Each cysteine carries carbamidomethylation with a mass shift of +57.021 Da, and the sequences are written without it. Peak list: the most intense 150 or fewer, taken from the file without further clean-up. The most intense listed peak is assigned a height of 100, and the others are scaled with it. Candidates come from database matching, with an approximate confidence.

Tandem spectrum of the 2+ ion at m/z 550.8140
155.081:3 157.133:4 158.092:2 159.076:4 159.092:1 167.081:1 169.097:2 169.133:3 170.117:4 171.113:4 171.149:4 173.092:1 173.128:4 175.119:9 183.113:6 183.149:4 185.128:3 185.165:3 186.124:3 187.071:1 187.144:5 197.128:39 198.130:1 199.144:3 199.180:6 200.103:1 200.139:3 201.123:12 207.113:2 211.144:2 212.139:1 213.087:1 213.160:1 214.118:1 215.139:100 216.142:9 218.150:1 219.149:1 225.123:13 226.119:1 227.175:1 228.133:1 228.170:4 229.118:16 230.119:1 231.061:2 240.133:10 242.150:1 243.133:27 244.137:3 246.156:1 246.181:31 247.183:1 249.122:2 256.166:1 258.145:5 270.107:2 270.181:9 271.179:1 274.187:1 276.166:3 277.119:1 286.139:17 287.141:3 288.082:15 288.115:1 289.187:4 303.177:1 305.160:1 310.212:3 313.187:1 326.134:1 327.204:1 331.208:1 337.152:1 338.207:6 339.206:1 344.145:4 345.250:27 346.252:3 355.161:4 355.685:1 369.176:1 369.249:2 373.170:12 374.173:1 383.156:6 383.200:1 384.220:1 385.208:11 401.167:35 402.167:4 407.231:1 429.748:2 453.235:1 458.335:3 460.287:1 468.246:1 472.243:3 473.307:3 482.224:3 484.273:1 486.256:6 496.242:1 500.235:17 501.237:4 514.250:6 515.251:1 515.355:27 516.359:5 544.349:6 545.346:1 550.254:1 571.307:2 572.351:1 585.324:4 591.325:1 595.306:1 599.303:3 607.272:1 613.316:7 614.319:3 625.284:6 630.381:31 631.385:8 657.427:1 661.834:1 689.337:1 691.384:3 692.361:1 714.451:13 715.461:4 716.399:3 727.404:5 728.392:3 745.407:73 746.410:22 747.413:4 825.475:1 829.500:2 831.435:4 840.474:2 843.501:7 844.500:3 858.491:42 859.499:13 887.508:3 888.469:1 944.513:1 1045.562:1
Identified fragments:
- 246.181: y2 +VK
- 345.250: y3 +V
- 458.335: y4 +I
- 515.355: y5 +G
- 630.381: y6 +D
- 745.407: y7 +D
- 858.491: y8 +L
- 429.748: y8(2+)
- 243.133: b2 +EL
- 228.170: y2-H2O
- 727.404: y7-H2O
- 840.474: y8-H2O
- 225.123: b2-H2O
- 338.207: b3-H2O
- 453.235: b4-H2O
- 625.284: b6-H2O
- 215.139: a2
- 171.113: int(GI)
- 171.149: int(VV-CO)
- 185.165: int(IV-CO)
- 199.144: int(VV)
- 199.180: int(LL-CO)
- 201.123: int(LD-CO)
- 213.160: int(IV)
- 227.175: int(LL)
- 229.118: int(LD)
- 231.061: int(DD)
- 270.181: int(GIV)
- 286.139: int(DGI)
- 288.082: int(DDG)
- 344.145: int(LDD)
- 369.249: int(GIVV)
- 385.208: int(DGIV)
- 401.167: int(LDDG)
- 216.142: a2 M+1
- 230.119: int(LD) M+1
- 244.137: b2 M+1
- 247.183: y2 M+1
- 287.141: int(DGI) M+1
- 346.252: y3 M+1
- 402.167: int(LDDG) M+1
- 516.359: y5 M+1
- 631.385: y6 M+1
- 746.410: y7 M+1
- 747.413: y7 M+2
- 859.499: y8 M+1
Sequence: ELLDDGIVVK (confidence 0.99)
Mods: none; Molecular formula: C49H85N11O17; Precursor error: +0.9 ppm; Cleavages seen: 7 of 9; From protein: Uncharacterized protein (SPO1046, Q5LUK8); Taxon: Ruegeria pomeroyi; Precursor neutral mass: 1099.613 Da
Probable co-eluting peptide: GTVEGLAALAAK (2+, m/z 550.82): b2 159.076, y2 218.150, b3 258.145, y3 289.187, y5 473.307, y7 657.427, y8 714.451

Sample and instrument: The study's record names Alteromonas macleodii and Ruegeria pomeroyi DSS-3. The proteins underwent trypsin digestion. The measurements were made on Orbitrap Fusion.